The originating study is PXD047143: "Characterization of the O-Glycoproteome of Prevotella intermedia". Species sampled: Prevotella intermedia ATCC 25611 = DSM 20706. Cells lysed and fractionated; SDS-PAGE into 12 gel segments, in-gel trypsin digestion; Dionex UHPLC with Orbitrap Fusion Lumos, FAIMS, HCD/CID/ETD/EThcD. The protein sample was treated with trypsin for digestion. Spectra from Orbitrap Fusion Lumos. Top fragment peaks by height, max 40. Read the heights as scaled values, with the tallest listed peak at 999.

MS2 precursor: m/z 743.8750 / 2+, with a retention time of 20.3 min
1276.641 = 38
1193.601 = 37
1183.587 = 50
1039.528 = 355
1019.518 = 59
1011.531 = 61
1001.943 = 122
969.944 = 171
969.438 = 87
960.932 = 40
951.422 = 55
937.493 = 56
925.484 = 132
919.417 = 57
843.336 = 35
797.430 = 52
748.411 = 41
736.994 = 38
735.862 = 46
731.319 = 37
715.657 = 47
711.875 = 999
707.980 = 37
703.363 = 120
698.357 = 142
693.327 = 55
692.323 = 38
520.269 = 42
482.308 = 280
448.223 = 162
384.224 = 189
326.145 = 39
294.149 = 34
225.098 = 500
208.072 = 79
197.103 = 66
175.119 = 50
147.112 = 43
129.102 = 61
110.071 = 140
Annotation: y_1-H2O = 129.102, y_1 = 147.112, y_2 = 294.149, y_4-CH4SO = 384.224, y_4 = 448.223, b_10^2 = 520.269, b_7 = 698.357, p-CH4SO^2 = 711.875, b_8 = 797.430, b_9 = 925.484, a_10 = 1011.531, b_10 = 1039.528, b_12 = 1193.601, b_13-CH4SO = 1276.641
Best match: RVNGVGDVQNPGM(ox)K
Probability correct: 90%
Modified residues: oxidation on M13
Molecular formula: C60H103N21O21S
Error: -0.2 ppm
Bond coverage: 6 of 13
Protein match: Hydrophobe/amphiphile efflux-1 family RND transporter (CTM53_02850, A0AAJ3RR09)
Protein positions: 169-182
Protein's organism: Prevotella intermedia